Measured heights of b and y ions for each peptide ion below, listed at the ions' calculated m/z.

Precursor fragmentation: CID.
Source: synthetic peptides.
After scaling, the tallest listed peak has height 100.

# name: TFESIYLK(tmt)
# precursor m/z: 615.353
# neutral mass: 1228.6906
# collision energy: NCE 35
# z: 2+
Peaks
249.123:4.0 <b2>,
376.276:55.0 <y1>,
378.166:6.0 <b3>,
465.198:5.0 <b4>,
489.360:44.0 <y2>,
491.295:8.0 <y6++>,
578.282:23.0 <b5>,
652.423:100.0 <y3>,
741.345:16.0 <b6>,
765.507:6.0 <y4>,
852.539:10.0 <y5>,
854.429:15.0 <b7>,
981.582:6.0 <y6>

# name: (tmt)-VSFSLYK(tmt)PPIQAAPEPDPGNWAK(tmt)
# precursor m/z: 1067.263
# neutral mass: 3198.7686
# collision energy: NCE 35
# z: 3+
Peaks
376.276:4.0 <y1>,
416.271:1.0 <b2>,
447.313:3.0 <y2>,
451.258:3.0 <y6++>,
557.298:4.0 <y8++>,
563.339:3.0 <b3>,
633.392:3.0 <y3>,
642.392:20.0 <b7++>,
650.371:3.0 <b4>,
670.346:6.0 <y10++>,
690.918:4.0 <b8++>,
705.864:2.0 <y11++>,
739.445:1.0 <b9++>,
747.435:3.0 <y4>,
763.455:5.0 <b5>,
795.987:14.0 <b10++>,
804.457:4.0 <y5>,
805.412:2.0 <y13++>,
860.016:24.0 <b11++>,
895.534:21.0 <b12++>,
901.509:96.0 <y6>,
910.481:1.0 <y15++>,
926.518:7.0 <b6>,
931.053:63.0 <b13++>,
959.007:24.0 <y16++>,
979.579:3.0 <b14++>,
1016.536:13.0 <y7>,
1044.101:36.0 <b15++>,
1092.627:2.0 <b16++>,
1113.589:17.0 <y8>,
1137.636:5.0 <y17++>,
1150.141:100.0 <b17++>,
1198.667:1.0 <b18++>,
1219.168:5.0 <y18++>,
1227.178:3.0 <b19++>,
1242.632:2.0 <y9>,
1275.710:2.0 <y19++>,
1283.776:31.0 <b7>,
1319.226:3.0 <y20++>,
1339.684:38.0 <y10>,
1377.239:2.0 <b21++>,
1392.760:3.0 <y21++>,
1410.721:8.0 <y11>,
1412.757:7.0 <b22++>,
1436.276:9.0 <y22++>,
1477.882:1.0 <b9>,
1481.759:5.0 <y12>,
1590.966:4.0 <b10>,
1609.817:2.0 <y13>,
1719.025:1.0 <b11>,
1790.062:2.0 <b12>,
1861.099:8.0 <b13>,
1917.007:9.0 <y16>

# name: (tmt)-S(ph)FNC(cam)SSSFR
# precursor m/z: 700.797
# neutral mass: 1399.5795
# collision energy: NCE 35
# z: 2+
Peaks
248.629:8.0 <y4++>,
322.187:16.0 <y2>,
372.161:1.0 <y6++>,
397.169:37.0 <b1>,
409.219:18.0 <y3>,
429.182:5.0 <y7++>,
496.251:24.0 <y4>,
502.716:6.0 <y8++>,
544.237:7.0 <b2>,
583.283:44.0 <y5>,
658.280:49.0 <b3>,
743.314:39.0 <y6>,
818.311:18.0 <b4>,
857.357:38.0 <y7>,
905.343:4.0 <b5>,
992.375:3.0 <b6>,
1004.425:100.0 <y8>,
1079.407:2.0 <b7>,
1226.475:9.0 <b8>

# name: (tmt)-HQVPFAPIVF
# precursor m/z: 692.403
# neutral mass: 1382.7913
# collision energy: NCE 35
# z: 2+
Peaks
265.155:3.0 <y2>,
419.742:2.0 <b5++>,
455.261:20.0 <b6++>,
475.292:20.0 <y4>,
495.288:2.0 <b2>,
503.787:18.0 <b7++>,
546.329:19.0 <y5>,
560.329:88.0 <b8++>,
594.356:30.0 <b3>,
609.863:100.0 <b9++>,
790.450:16.0 <y7>,
838.477:9.0 <b5>,
909.514:60.0 <b6>,
1119.651:3.0 <b8>

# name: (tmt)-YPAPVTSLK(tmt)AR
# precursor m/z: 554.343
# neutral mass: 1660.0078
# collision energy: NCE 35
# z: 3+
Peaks
175.119:4.0 <y1>,
246.156:2.0 <y2>,
358.753:2.0 <y4++>,
393.234:39.0 <b1>,
402.269:3.0 <y5++>,
452.793:6.0 <y6++>,
490.286:3.0 <b2>,
502.327:1.0 <y7++>,
561.323:28.0 <b3>,
586.372:14.0 <y9++>,
603.414:4.0 <y3>,
634.898:100.0 <y10++>,
708.437:17.0 <b9++>,
716.498:23.0 <y4>,
743.955:19.0 <b10++>,
757.445:8.0 <b5>,
803.530:5.0 <y5>,
858.492:2.0 <b6>,
904.578:7.0 <y6>,
945.524:3.0 <b7>,
1003.646:1.0 <y7>,
1100.699:7.0 <y8>,
1171.736:1.0 <y9>,
1268.789:1.0 <y10>

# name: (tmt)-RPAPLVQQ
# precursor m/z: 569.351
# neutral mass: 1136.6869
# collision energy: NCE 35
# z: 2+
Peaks
275.135:3.0 <y2>,
326.211:2.0 <b4++>,
374.203:3.0 <y3>,
382.753:9.0 <b5++>,
386.271:11.0 <b1>,
432.287:18.0 <b6++>,
483.324:1.0 <b2>,
487.287:3.0 <y4>,
496.316:100.0 <b7++>,
554.361:15.0 <b3>,
584.340:8.0 <y5>,
752.430:9.0 <y7>,
764.498:11.0 <b5>,
863.566:32.0 <b6>,
991.625:18.0 <b7>

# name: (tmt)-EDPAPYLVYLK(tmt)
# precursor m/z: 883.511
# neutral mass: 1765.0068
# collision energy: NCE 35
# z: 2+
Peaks
359.213:11.0 <b1>,
376.276:15.0 <y1>,
474.240:100.0 <b2>,
489.360:9.0 <y2>,
571.292:5.0 <b3>,
642.330:14.0 <b4>,
646.894:1.0 <y9++>,
652.423:25.0 <y3>,
704.408:1.0 <y10++>,
739.382:2.0 <b5>,
751.492:9.0 <y4>,
864.576:7.0 <y5>,
902.446:5.0 <b6>,
1015.530:10.0 <b7>,
1027.639:2.0 <y6>,
1114.598:13.0 <b8>,
1124.692:25.0 <y7>,
1195.729:3.0 <y8>,
1277.661:6.0 <b9>,
1292.782:94.0 <y9>,
1390.746:9.0 <b10>,
1407.808:8.0 <y10>

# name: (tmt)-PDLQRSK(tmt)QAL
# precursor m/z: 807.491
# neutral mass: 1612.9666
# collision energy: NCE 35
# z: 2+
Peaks
442.250:37.0 <b2>,
530.327:5.0 <y7++>,
555.334:4.0 <b3>,
586.869:100.0 <y8++>,
642.395:14.0 <b7++>,
644.383:3.0 <y9++>,
683.393:9.0 <b4>,
688.456:8.0 <y4>,
706.425:35.0 <b8++>,
741.943:58.0 <b9++>,
775.488:25.0 <y5>,
839.494:5.0 <b5>,
926.526:2.0 <b6>,
931.589:4.0 <y6>,
1059.647:5.0 <y7>,
1172.731:36.0 <y8>,
1283.784:2.0 <b7>,
1287.758:2.0 <y9>

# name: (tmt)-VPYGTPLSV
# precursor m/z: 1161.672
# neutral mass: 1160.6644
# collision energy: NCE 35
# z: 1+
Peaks
329.239:3.0 <b1>,
415.255:11.0 <y4>,
516.303:2.0 <y5>,
573.324:1.0 <y6>,
589.355:7.0 <b3>,
646.376:8.0 <b4>,
747.424:50.0 <b5>,
833.440:100.0 <y8>,
957.561:19.0 <b7>,
1044.593:20.0 <b8>

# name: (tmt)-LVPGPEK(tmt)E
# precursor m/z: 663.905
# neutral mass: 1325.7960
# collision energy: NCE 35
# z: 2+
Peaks
343.254:37.0 <b1>,
442.323:63.0 <b2>,
443.248:21.0 <y6++>,
492.782:6.0 <y7++>,
505.318:8.0 <y2>,
590.379:6.0 <b7++>,
596.397:2.0 <b4>,
634.361:1.0 <y3>,
731.414:4.0 <y4>,
788.435:6.0 <y5>,
822.492:3.0 <b6>,
885.488:100.0 <y6>,
984.556:11.0 <y7>